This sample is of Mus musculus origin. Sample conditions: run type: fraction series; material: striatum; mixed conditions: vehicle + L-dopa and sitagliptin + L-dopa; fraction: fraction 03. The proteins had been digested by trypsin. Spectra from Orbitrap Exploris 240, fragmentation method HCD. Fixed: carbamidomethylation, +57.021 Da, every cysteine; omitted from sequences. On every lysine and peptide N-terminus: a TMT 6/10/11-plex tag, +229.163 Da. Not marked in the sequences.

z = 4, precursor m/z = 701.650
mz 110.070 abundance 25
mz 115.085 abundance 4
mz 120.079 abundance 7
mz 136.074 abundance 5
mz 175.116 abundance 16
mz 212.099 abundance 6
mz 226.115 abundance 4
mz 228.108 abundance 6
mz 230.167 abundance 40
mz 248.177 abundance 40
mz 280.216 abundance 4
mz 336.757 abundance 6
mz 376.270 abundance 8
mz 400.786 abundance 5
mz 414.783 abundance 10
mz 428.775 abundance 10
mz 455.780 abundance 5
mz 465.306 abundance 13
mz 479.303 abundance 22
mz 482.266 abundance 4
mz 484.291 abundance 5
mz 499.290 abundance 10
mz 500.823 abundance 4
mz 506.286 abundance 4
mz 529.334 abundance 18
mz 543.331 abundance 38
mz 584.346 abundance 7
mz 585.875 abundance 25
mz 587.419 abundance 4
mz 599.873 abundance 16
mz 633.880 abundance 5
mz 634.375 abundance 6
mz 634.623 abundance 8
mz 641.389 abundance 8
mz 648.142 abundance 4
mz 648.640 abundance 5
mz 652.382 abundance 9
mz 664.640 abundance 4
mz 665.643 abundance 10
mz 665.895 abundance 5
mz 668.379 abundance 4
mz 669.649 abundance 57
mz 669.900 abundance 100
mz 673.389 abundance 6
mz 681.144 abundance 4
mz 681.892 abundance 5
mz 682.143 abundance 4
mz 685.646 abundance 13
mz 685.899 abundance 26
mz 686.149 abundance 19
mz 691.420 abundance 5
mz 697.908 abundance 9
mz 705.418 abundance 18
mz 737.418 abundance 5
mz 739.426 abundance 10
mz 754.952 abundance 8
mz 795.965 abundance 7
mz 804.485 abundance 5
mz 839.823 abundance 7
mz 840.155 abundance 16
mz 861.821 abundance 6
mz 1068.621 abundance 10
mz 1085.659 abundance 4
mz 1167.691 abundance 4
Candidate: KLQEQLM[Oxidation]GAVVM[Oxidation]EKPNIR
How sure: near certain
Modifications: oxidation on M7 and oxidation on M12
Theoretical neutral mass: 2802.6068 Da
Intensity explained: 33%
Bonds covered: 10 of 17
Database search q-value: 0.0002
Protein: Vacuolar protein sorting-associated protein 4A (Vps4a, Q8VEJ9)
Measured neutral mass: 2802.571 Da
Fragment assignments:
mz 110.070 abundance 25 id unknown
mz 115.085 abundance 4 id unknown
mz 120.079 abundance 7 id unknown
mz 136.074 abundance 5 id unknown
mz 175.116 abundance 16 id y1
mz 212.099 abundance 6 id unknown
mz 226.115 abundance 4 id unknown
mz 228.108 abundance 6 id unknown
mz 230.167 abundance 40 id whole tag
mz 248.177 abundance 40 id unknown
mz 280.216 abundance 4 id unknown
mz 336.757 abundance 6 id unknown
mz 376.270 abundance 8 id unknown
mz 400.786 abundance 5 id unknown
mz 414.783 abundance 10 id b3 2+
mz 428.775 abundance 10 id y5 2+
mz 455.780 abundance 5 id unknown
mz 465.306 abundance 13 id unknown
mz 479.303 abundance 22 id b4 2+
mz 482.266 abundance 4 id y4-NH3
mz 484.291 abundance 5 id y6-H2O 2+
mz 499.290 abundance 10 id y4
mz 500.823 abundance 4 id unknown
mz 506.286 abundance 4 id unknown
mz 529.334 abundance 18 id unknown
mz 543.331 abundance 38 id b5 2+
mz 584.346 abundance 7 id unknown
mz 585.875 abundance 25 id unknown
mz 587.419 abundance 4 id b1
mz 599.873 abundance 16 id b6 2+
mz 633.880 abundance 5 id unknown
mz 634.375 abundance 6 id unknown
mz 634.623 abundance 8 id unknown
mz 641.389 abundance 8 id unknown
mz 648.142 abundance 4 id unknown
mz 648.640 abundance 5 id unknown
mz 652.382 abundance 9 id unknown
mz 664.640 abundance 4 id unknown
mz 665.643 abundance 10 id unknown
mz 665.895 abundance 5 id unknown
mz 668.379 abundance 4 id unknown
mz 669.649 abundance 57 id unknown
mz 669.900 abundance 100 id unknown
mz 673.389 abundance 6 id b7 2+
mz 681.144 abundance 4 id unknown
mz 681.892 abundance 5 id unknown
mz 682.143 abundance 4 id unknown
mz 685.646 abundance 13 id p-CH4SO 4+
mz 685.899 abundance 26 id p-CH4SO 4+ iso1
mz 686.149 abundance 19 id p-CH4SO 4+ iso2
mz 691.420 abundance 5 id unknown
mz 697.908 abundance 9 id unknown
mz 705.418 abundance 18 id unknown
mz 737.418 abundance 5 id b9 2+
mz 739.426 abundance 10 id unknown
mz 754.952 abundance 8 id unknown
mz 795.965 abundance 7 id unknown
mz 804.485 abundance 5 id unknown
mz 839.823 abundance 7 id unknown
mz 840.155 abundance 16 id unknown
mz 861.821 abundance 6 id unknown
mz 1068.621 abundance 10 id b5-NH3
mz 1085.659 abundance 4 id b5
mz 1167.691 abundance 4 id y8-CH4SO